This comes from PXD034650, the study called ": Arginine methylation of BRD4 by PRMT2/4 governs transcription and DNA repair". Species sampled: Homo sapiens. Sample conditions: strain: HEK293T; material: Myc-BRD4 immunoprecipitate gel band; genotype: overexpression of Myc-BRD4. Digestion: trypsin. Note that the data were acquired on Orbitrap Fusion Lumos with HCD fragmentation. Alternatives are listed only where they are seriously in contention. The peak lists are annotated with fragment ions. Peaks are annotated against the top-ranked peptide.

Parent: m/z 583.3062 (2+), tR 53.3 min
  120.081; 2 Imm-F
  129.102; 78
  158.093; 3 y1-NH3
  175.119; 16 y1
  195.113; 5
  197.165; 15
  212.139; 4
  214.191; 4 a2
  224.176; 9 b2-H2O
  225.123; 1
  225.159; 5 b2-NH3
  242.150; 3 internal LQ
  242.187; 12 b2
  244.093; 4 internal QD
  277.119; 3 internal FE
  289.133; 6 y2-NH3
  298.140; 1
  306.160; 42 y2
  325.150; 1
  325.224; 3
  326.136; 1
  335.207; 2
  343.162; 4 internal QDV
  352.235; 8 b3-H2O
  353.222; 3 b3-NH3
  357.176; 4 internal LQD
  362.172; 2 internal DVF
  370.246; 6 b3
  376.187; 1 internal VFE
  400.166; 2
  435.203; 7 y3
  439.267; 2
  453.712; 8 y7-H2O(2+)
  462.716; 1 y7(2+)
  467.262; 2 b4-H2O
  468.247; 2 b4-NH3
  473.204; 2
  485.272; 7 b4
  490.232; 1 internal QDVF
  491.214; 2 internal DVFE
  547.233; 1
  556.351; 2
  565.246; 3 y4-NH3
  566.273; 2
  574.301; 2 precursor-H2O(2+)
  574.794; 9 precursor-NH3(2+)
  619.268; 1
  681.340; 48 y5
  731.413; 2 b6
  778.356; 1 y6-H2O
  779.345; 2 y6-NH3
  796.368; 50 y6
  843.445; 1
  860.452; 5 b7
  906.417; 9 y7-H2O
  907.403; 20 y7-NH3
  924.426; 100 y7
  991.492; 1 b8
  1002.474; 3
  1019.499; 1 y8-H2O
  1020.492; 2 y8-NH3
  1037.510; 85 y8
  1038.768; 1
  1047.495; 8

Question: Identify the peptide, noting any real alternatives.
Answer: {"KLQDVFEMR": "99%"}

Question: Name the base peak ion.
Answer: The peak at m/z 924.426 belongs to y7, i.e. the last 7 residues (QDVFEMR), charge 1+.